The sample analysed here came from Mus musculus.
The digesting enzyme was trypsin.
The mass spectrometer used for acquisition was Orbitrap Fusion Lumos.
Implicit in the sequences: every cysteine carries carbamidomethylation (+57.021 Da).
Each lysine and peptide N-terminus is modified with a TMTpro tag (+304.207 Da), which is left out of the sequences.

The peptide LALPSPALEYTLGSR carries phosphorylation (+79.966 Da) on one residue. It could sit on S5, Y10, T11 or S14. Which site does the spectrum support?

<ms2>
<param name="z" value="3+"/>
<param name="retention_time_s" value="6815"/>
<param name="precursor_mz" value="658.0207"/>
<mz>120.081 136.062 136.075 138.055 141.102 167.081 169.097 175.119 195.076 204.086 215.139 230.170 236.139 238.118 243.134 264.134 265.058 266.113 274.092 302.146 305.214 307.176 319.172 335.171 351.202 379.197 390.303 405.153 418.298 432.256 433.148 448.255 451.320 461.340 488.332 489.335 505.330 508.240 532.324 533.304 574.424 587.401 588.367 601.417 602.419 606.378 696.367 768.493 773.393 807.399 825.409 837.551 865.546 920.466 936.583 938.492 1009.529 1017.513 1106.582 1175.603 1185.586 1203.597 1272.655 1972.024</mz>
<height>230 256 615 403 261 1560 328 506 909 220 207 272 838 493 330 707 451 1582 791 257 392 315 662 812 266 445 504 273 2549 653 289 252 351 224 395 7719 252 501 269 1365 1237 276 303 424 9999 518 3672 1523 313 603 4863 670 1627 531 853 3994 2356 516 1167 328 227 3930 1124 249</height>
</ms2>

S5, not Y10, is consistent with y6+ at 696.367, y7+ at 825.409 and y8+ at 938.492. What is seen for y6+ at 696.367, y7+ at 825.409 and y8+ at 938.492 fits S5 and does not fit T11. A modification at S5 accounts for y6+ at 696.367, y7+ at 825.409 and y8+ at 938.492, whereas one at S14 does not. The modification sits at S5, so the peptide is LALPS(+79.97)PALEYTLGSR.

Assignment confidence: confident
Ion assignments: imm. Y (136.08), internal-PA-CO (141.10), internal-PA (169.10), y1+ (175.12), internal-TL (215.14), internal-LE (243.13), internal-PS(+79.97) (265.06), y3-NH3+ (302.15), whole tag (305.21), y3+ (319.17), a1+ (390.30), b1+ (418.30), y4+ (432.26), internal-PS(+79.97)PA (433.15), a2+ (461.34), b2+ (489.34), y5+ (533.30), a3+ (574.42), b3+ (602.42), y6+ (696.37), b5-H3PO4+ (768.49), y7-H2O+ (807.40), y7+ (825.41), b6-H3PO4+ (865.55), b7-H3PO4+ (936.58), y8+ (938.49), y9+ (1009.53), y10+ (1106.58), y11-H3PO4+ (1175.60), y12-H3PO4+ (1272.66)